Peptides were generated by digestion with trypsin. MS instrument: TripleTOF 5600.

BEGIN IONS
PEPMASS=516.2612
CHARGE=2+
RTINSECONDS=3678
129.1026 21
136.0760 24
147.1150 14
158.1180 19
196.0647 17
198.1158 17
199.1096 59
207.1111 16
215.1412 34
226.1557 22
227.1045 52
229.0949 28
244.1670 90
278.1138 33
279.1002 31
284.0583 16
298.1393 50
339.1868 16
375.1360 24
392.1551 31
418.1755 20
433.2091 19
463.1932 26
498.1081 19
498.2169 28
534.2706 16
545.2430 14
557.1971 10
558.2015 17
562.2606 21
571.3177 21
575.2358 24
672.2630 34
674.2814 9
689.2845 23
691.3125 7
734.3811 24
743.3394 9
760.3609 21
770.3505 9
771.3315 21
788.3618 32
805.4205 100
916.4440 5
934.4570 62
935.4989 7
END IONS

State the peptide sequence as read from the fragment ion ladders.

The precursor at m/z 516.2612 with charge 2+ has a neutral mass of 1030.508 Da.

y series (read from the C-terminus; start 19.018, water plus a proton):
y1 147.1150: +128.0972 = K
y2 244.1670: +97.0520 = P
y 571.3177: +327.1507 = a gap that this step does not resolve
y 734.3811: +163.0634 = Y
y 805.4205: +71.0394 = A
y 934.4570: +129.0365 = E
Step from the last y ion to MH+: 97.06 = P

b ions read from the N-terminal end; the starting point is a proton (1.007):
b2 227.1045: +226.0972 = a mass that would fit E + P
b3 298.1393: +71.0348 = A
b5 575.2358: +277.0965 = a mass that would fit N + Y
b6 689.2845: +114.0487 = N
b7 788.3618: +99.0773 = V
Last b -> MH+ - H2O (whole peptide): 225.14 = a mass that would fit K + P

Between the cleavages of b 575.2358 and y 571.3177, by the precursor mass: 114.03 = N

The matched peptide reads PEAYNNVPK and has a calculated mass of 1030.508 Da.

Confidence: near certain, 99%
Matched peaks: y7 = 805.4205 | y2 = 244.1670 | y8 = 934.4570 | a2 = 199.1096 | b2 = 227.1045 | b3 = 298.1393 | b6-NH3 = 672.2630 | YN internal = 278.1138 | b7 = 788.3618 | YNN internal = 392.1551 | NN internal = 229.0949 | AYNN internal = 463.1932 | imm(Y) = 136.0760 | b5 = 575.2358 | y6 = 734.3811 | b6 = 689.2845 | y2-H2O = 226.1557 | a7 = 760.3609 | b7-NH3 = 771.3315 | y1-H2O = 129.1026 | y5 = 571.3177 | y1 = 147.1150 | b7-H2O = 770.3505 | y8-H2O = 916.4440